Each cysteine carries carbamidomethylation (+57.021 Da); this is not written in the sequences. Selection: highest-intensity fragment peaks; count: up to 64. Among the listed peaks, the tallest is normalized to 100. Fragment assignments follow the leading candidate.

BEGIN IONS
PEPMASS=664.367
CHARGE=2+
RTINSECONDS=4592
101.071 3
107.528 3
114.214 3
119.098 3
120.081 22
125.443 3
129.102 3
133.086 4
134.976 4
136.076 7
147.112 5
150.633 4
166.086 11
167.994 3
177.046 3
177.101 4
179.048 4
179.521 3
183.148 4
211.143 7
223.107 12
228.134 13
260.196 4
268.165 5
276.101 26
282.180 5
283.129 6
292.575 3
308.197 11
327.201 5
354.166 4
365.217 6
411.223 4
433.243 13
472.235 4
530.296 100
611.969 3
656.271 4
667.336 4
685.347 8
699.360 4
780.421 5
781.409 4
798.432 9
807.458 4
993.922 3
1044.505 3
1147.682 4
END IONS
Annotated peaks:
120.08	imm F
166.09	y1
183.15	LP-CO internal
211.14	LP internal
223.11	y2
228.13	b2
268.17	GLP internal
308.20	LPP internal
327.20	b3
365.22	GLPP internal
433.24	y4
530.30	y5
667.34	b7-H2O
685.35	b7
780.42	b8-H2O
781.41	b8-NH3
798.43	b8
First choice: INVETAGLPPLGF
Assignment confidence: almost certain
PTMs: none | Calculated mass: 1326.7184 Da | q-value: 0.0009 | Protein: TNF receptor-associated factor 3-like (LOC116308925, A0A6P8J6B2) | Position in protein: 498-510 | Measured neutral mass: 1326.719 Da

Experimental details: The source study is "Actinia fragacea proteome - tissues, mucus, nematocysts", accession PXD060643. The specimen is from Actinia fragacea. Sample details: material: nematocysts; extract: SDT buffer protein extract, trypsin digest. Enzyme: trypsin. Acquisition instrument: Q Exactive HF.